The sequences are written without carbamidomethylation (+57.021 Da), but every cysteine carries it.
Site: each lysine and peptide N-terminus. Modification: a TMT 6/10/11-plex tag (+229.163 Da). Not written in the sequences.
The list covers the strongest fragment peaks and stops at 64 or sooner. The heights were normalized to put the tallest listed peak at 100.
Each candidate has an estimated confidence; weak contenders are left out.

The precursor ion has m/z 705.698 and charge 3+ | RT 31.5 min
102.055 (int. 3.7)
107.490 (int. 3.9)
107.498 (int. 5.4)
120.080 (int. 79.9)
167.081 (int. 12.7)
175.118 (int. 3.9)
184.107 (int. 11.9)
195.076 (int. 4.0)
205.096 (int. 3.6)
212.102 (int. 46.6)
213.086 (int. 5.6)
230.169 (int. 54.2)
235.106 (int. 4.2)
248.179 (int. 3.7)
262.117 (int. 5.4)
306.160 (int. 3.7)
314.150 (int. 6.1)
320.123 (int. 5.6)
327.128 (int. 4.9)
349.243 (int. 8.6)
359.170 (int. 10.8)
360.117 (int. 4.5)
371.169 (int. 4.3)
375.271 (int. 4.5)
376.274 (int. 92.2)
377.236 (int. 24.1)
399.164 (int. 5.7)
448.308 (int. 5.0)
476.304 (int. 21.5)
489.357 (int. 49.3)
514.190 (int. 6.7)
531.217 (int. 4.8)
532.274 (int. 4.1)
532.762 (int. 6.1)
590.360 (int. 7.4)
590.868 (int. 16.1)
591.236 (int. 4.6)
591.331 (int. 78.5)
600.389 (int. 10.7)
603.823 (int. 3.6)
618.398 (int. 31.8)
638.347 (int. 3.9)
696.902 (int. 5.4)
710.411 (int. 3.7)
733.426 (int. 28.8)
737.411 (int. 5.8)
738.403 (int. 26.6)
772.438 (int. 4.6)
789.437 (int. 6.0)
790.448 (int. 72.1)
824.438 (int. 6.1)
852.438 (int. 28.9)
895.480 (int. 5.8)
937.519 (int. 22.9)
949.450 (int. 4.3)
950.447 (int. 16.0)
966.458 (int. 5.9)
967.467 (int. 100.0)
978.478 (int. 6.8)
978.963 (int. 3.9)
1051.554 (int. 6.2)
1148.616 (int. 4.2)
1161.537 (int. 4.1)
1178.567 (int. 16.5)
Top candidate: FVDFNDPNFGDELK
P(correct): 99%
Close rivals: n/a
PTMs: only the fixed ones | Formula: C92[13C]8H145N19[15N]2O29 | Theoretical neutral mass: 2114.0726 Da | From protein: Transformation/transcription domain associated protein (TRRAP, A0A8V0ZNI1) | Position in protein: 1726-1739 | Neutral mass: 2114.072 Da
Fragment ions: [(967.467, "b6"), (376.274, "y1"), (120.080, "imm F"), (591.331, "b3"), (790.448, "y5"), (230.169, "tag ion"), (489.357, "y2"), (212.102, "internal PN"), (618.398, "y3"), (852.438, "b5"), (733.426, "y4"), (738.403, "b4"), (377.236, "b1"), (937.519, "y6"), (476.304, "b2"), (1178.567, "b8"), (950.447, "b6-NH3"), (184.107, "internal PN-CO"), (359.170, "internal PNF"), (600.389, "y3-H2O"), (349.243, "a1"), (1051.554, "y7"), (213.086, "internal DP"), (320.123, "internal FGD"), (262.117, "internal FN"), (448.308, "a2"), (327.128, "internal NDP"), (531.217, "internal PNFGD"), (772.438, "y5-H2O"), (949.450, "b6-H2O"), (1148.616, "y8"), (1161.537, "b8-NH3"), (102.055, "imm E"), (205.096, "internal FG")]

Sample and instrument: Sampled organism(s): Gallus gallus. Conditions of this sample: strain: specific-pathogen-free chicken; material: bursa of Fabricius; fraction: 8. The peptides come from proteins digested with trypsin. Fragment spectra were generated by HCD and measured on Q Exactive Plus.